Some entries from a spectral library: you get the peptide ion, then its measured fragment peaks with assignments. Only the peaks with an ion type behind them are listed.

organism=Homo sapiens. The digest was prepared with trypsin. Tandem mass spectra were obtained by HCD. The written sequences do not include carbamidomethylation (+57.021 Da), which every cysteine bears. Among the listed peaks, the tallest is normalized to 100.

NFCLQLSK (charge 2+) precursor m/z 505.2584
101.071  12 imm Q
120.081  100 imm F
129.102  54 y1-H2O
130.086  15 y1-NH3
133.043  16 imm C(cam)
147.112  28 y1
173.128  5 int. LS-CO
183.112  6 int. LS-H2O
201.122  6 int. LS
216.134  6 y2-H2O
234.123  83 a2
234.144  27 y2
242.149  14 int. LQ
245.093  8 b2-NH3
246.126  9 int. CL-CO
262.118  12 b2
274.121  10 int. CL
308.105  7 int. FC
347.228  26 y3
402.179  25 int. CLQ
422.148  8 b3
457.271  5 y4-H2O
458.263  9 y4-NH3
475.287  17 y4
515.260  7 int. CLQL
588.371  35 y5
731.373  5 y6-NH3
748.401  53 y6
Estimated probability: 99%

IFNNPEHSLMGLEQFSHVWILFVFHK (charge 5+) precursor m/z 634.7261
110.071  30 imm H
120.081  100 imm F
159.091  29 imm W
229.093  13 int. NN
233.164  71 a2
261.160  20 b2
262.118  17 int. FN
266.160  15 y2-H2O
284.171  29 y2
285.133  16 int. FH
395.736  8 y6++
431.240  36 y3
530.308  41 y4
620.790  9 b11++
663.373  8 y10++
677.377  76 y5
780.428  14 y12++
780.931  15 y12++ M+1
790.460  38 y6
819.103  8 y20+++
835.449  8 y13-H2O++
835.951  17 y13-NH3++
844.459  9 y13++
844.965  13 y13++ M+1
894.462  18 y22+++
899.973  9 y14-H2O++
900.471  11 y14-NH3++
903.545  12 y7
908.972  13 y14++
909.482  23 y14++ M+1
932.477  8 y23+++
982.453  8 b17-H2O++
994.032  20 y16++
994.530  31 y16++ M+1
1040.989  20 b18++
1089.629  27 y8
1134.047  14 b19++
Estimated probability: 99%

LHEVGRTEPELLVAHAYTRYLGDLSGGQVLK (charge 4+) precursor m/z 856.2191
110.073  25 imm H
129.104  25 y1-H2O
130.088  12 y1-NH3
147.114  34 y1
251.152  79 b2
260.199  39 y2
380.194  31 b3
574.792  31 b10++
626.670  29 y17+++
631.336  72 b11++
631.838  77 b11++ M+1
650.356  12 y18+++
687.876  53 b12++
737.413  31 b13++
737.909  35 b13++ M+1
772.931  31 b14++
801.491  33 y8
835.457  24 y15++
870.972  39 y16++
871.480  46 y16++ M+1
874.458  22 b23+++
874.791  41 b23+++ M+1
922.478  11 b8
939.495  51 y17++
941.175  12 b25+++
973.539  23 y10
975.011  45 y18++
1015.548  41 y19-H2O++
1021.871  45 b28+++
1024.566  41 y19++
1057.903  35 y29+++
1058.243  100 y29+++ M+1
1148.567  40 b10
1261.673  11 b11
1544.882  25 b14
Estimated probability: 99%